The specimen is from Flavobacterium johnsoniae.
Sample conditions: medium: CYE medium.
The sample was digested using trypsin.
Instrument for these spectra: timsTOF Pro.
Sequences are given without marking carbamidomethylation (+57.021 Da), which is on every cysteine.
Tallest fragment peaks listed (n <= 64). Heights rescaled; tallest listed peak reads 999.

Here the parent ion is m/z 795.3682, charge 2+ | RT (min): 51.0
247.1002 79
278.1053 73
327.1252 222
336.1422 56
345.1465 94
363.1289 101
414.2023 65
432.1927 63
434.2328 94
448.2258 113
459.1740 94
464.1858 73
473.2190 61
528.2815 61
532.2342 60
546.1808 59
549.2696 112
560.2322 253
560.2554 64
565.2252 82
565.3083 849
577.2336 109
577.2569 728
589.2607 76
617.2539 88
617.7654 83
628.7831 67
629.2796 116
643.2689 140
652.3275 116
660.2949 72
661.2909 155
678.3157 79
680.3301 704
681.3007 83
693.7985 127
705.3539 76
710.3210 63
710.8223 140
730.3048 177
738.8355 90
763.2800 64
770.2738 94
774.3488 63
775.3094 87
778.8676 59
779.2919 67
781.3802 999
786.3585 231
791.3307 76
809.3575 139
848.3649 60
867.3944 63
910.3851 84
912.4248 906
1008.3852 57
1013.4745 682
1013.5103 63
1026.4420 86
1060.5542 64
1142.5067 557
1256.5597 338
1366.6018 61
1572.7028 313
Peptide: LGYNETMTN(deam)NYLR (fairly confident, 95%)
Calculated mass: 1588.7192 Da; Precursor error: +1.7 ppm; Share of listed intensity explained: 68%; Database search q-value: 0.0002; Neutral mass: 1588.722 Da
Marked peaks: y(6) (781.3802), y(7) (912.4248), y(4) (565.3083), b(5) (577.2569), y(5) (680.3301), y(8) (1013.4745), y(9) (1142.5067), y(10) (1256.5597), b(5)-NH3 (560.2322), p-H2O^2 (786.3585), y(12)-NH3^2 (730.3048), b(6)-NH3 (661.2909), b(7) (809.3575), b(4) (448.2258), a(5) (549.2696), y(3)-NH3 (434.2328), y(12)^2 (738.8355), b(8) (910.3851), b(6) (678.3157), b(7)-H2O (791.3307), b(6)-H2O (660.2949), y(10)^2 (628.7831), y(11)^2 (710.3210), b(9)-NH3 (1008.3852)